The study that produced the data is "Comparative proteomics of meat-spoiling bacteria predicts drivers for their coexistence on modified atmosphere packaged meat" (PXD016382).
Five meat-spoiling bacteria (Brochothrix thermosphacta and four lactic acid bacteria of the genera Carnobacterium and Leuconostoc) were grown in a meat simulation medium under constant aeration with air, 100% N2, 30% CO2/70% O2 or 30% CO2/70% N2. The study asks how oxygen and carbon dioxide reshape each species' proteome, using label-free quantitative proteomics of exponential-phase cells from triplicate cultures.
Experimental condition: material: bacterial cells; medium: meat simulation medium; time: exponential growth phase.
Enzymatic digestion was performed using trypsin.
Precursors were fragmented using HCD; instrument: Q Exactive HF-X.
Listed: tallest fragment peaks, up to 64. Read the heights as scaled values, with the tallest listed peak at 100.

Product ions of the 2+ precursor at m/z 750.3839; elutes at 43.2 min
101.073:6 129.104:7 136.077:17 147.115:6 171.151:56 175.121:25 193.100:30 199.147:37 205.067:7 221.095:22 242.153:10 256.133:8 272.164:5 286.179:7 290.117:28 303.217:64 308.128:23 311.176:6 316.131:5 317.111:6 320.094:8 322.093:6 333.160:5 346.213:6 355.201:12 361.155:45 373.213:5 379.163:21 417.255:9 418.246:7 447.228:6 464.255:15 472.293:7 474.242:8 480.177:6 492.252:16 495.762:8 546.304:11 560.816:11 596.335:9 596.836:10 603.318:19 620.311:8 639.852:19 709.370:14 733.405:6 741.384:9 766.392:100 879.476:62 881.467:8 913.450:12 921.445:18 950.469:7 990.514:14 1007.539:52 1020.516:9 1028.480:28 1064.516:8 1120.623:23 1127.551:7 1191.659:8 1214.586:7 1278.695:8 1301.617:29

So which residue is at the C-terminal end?
Lysine, symbol K.

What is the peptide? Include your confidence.
1) VVSSVDFYGEAAQK: confident, 99%

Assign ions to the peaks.
171.151 (a(2)), 199.147 (b(2)), 1301.617 (y(12)), 1028.480 (y(9)), 603.318 (y(6)), 136.077 (Y immonium), 355.201 (b(4)-H2O), 913.450 (y(8)), 417.255 (y(4)), 1127.551 (y(10)), 286.179 (b(3)), 129.104 (y(1)-H2O), 1214.586 (y(11)), 147.115 (y(1)), 101.073 (Q immonium), 346.213 (y(3)), 373.213 (b(4))